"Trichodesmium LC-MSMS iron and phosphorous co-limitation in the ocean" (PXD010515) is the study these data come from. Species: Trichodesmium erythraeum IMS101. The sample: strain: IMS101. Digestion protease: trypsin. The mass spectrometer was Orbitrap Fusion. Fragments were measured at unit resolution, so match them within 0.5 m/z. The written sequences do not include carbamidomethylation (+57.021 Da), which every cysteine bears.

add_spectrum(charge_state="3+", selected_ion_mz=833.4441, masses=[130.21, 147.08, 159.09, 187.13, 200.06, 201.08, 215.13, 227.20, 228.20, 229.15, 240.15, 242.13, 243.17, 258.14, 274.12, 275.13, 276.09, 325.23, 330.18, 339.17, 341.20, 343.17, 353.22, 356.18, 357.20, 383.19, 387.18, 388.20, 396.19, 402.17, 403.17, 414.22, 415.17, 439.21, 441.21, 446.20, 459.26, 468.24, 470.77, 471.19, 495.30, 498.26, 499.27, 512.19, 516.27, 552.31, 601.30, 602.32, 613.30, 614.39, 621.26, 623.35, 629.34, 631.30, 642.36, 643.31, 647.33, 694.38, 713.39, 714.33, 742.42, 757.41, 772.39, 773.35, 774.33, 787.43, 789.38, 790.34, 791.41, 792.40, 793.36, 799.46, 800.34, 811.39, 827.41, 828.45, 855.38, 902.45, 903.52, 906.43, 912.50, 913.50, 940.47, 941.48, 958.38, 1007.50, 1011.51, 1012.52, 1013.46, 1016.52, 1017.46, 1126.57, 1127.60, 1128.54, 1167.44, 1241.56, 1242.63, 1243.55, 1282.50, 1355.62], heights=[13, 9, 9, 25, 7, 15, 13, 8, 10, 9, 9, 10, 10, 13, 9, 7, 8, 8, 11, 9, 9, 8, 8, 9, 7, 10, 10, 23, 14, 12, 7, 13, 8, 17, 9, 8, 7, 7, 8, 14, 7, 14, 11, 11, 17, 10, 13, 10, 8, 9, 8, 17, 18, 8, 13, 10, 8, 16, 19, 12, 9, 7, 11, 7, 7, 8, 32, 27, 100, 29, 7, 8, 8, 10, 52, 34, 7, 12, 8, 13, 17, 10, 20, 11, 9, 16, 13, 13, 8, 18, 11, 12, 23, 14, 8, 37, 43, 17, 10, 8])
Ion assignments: 147.08 is y1, 258.14 is y2-NH3, 388.20 is y3, 414.22 is b7 2+, 470.77 is b8 2+, 495.30 is b4, 498.26 is y4-H2O, 516.27 is y4, 621.26 is b11 2+, 629.34 is y5, 642.36 is b5, 713.39 is b6, 714.33 is b6 M+1, 772.39 is y6-NH3, 773.35 is y6-NH3 M+1, 789.38 is y6, 827.41 is b7, 828.45 is b7 M+1, 855.38 is b15 2+, 902.45 is y7, 903.52 is y7 M+1, 912.50 is a8, 940.47 is b8, 941.48 is b8 M+1, 1011.51 is b9, 1016.52 is y8, 1017.46 is y8 M+1, 1126.57 is b10, 1241.56 is b11, 1355.62 is y11-NH3
Match: RPQLFANLADDLQNICIQLQK (99%)
Modifications: only the fixed ones | Formula: C109H180N32O33S | Precursor mass error: -0.3 ppm | Backbone bonds with an ion: 15 of 20 | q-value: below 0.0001 | Species: Trichodesmium erythraeum